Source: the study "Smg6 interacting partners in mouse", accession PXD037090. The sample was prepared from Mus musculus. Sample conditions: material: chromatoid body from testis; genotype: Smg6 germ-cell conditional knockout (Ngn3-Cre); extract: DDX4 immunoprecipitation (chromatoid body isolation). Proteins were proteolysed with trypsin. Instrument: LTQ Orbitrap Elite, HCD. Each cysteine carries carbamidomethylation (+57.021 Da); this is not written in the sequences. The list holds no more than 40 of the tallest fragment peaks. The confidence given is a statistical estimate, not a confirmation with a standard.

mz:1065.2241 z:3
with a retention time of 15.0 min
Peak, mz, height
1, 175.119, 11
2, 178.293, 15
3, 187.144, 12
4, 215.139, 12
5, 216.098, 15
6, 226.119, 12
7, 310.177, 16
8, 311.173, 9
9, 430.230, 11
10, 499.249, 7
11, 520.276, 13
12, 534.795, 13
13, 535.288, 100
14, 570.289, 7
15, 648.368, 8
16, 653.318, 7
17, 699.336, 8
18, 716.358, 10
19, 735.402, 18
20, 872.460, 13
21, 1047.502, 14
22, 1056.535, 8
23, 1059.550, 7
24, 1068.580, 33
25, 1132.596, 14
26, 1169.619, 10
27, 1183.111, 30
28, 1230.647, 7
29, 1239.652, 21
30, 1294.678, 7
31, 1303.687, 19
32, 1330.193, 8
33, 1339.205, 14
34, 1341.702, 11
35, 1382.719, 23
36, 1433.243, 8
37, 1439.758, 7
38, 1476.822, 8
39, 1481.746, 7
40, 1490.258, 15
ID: ITNTSAQITGQRPAPASSATATPVHSIPQYK
Confidence: very strong
Mods: none | Bonds covered: 17 of 30 | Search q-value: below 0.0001 | Measured neutral mass: 3192.650 Da | Order taken from the database: I1-T2, G10-A14, P15-A19, T20-A21, P23-V24, P28-Q29, Y30-K31
Explained peaks: 310.177 (y2), 535.288 (y4), 648.368 (y5), 735.402 (y6), 872.460 (y7), 1068.580 (y9), 534.795 (y9++), 1169.619 (y10), 1341.702 (y12), 1132.596 (y22++), 1183.111 (y23++), 1239.652 (y24++), 1303.687 (y25++), 1339.205 (y26++), 1382.719 (y27++), 1433.243 (y28++), 1490.258 (y29++), 215.139 (b2), 430.230 (b4), 716.358 (b7), 1439.758 (b14), 1330.193 (b27++), 1230.647 (y24-H2O++), 1294.678 (y25-H2O++), 311.173 (b3-H2O), 499.249 (b5-H2O), 570.289 (b6-H2O), 699.336 (b7-NH3), 187.144 (a2), 1059.550 (p-NH3+++), 216.098 (internal-TN), 226.119 (internal-PQ)